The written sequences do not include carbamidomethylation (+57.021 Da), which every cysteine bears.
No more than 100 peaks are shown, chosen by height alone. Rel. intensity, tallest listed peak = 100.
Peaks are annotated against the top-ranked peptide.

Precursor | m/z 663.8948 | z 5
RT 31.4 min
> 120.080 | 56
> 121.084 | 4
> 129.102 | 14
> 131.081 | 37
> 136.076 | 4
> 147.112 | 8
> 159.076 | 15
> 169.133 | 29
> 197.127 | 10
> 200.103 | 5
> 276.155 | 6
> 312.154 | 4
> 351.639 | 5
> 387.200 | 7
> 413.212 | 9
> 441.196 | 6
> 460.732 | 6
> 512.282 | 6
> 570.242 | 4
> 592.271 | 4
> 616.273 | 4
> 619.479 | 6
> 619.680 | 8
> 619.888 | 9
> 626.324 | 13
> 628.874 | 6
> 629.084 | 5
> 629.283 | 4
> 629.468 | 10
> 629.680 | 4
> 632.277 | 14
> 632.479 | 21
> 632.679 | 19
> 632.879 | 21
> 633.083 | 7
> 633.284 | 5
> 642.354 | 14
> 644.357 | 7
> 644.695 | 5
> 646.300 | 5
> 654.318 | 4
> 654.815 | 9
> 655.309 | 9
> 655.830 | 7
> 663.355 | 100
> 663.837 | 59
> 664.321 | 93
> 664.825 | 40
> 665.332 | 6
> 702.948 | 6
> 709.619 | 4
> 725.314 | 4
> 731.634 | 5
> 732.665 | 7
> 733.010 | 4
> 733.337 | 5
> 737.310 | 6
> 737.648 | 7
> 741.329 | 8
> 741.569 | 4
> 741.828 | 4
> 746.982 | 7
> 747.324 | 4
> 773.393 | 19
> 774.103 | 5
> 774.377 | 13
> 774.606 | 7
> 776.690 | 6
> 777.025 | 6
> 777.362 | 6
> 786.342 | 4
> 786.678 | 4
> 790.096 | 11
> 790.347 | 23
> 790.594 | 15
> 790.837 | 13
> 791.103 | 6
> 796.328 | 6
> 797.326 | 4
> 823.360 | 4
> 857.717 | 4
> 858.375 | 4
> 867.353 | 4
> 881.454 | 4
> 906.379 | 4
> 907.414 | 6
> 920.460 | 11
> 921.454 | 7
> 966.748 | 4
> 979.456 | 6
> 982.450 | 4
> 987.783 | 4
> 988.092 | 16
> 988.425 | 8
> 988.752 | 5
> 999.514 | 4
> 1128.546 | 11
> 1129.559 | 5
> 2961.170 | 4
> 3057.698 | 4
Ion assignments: Imm-F at 120.080; Imm-F isotope at 121.084; y1-H2O at 129.102; a2 at 131.081; y1 at 147.112; b2 at 159.076; y2 at 276.155; internal PVD at 312.154; y6^2+ at 387.200; y3 at 413.212; internal PVDE at 441.196; y7^2+ at 460.732; y4 at 512.282; y5 at 626.324; y26^5+ at 632.277; y26^5+ isotope at 632.479; y26^5+ 2nd isotope at 632.679; y26^5+ 3rd isotope at 632.879; y6 at 773.393; y13-H2O^2+ at 774.377; y19^3+ at 776.690; y19^3+ isotope at 777.025; y19^3+ 2nd isotope at 777.362; y7 at 920.460
Proposed sequence: SAPVDEM[+15.9949]NQDQKDM[+15.9949]ESDKDSLFFNVHEK [0.90]
Modified residues: oxidation on M7 and oxidation on M14
Formula: C138H211N37O54S2
Calculated monoisotopic mass: 3314.4344 Da
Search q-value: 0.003
From protein: Vitellogenin-5 (vit-5, P06125)
Species: Caenorhabditis elegans

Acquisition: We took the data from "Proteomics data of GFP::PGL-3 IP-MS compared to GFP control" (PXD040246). Derived from Caenorhabditis elegans. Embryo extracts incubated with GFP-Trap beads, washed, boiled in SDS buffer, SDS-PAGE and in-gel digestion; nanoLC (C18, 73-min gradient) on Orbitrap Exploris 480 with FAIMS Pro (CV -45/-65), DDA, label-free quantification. Sample conditions: material: embryos; treatment: heat stress (26 °C); extract: GFP-Trap immunoprecipitation. The protein sample was treated with trypsin for digestion. Acquisition details: instrument Orbitrap Exploris 480, fragmentation HCD.